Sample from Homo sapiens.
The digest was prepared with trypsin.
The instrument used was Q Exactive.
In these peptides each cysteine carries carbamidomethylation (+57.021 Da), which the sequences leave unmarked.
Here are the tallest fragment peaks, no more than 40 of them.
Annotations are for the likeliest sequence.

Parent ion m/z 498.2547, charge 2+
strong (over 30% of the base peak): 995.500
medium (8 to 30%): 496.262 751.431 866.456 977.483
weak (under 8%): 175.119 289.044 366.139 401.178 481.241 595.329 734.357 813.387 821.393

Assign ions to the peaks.
mz,ion
175.12,y1+ +R
496.26,y4+ +PHS
595.33,y5+ +V
751.43,y6+ +R
866.46,y7+ +D
401.18,b3+ +EDR
734.36,b6+ +VPH
821.39,b7+ +S
995.50,prec+

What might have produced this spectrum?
{"EDRVPHSR": "99%"}

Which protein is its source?
Fibronectin (FN1, P02751), residues 1494 to 1501.

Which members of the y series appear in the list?
y1, y4, y5, y6 and y7.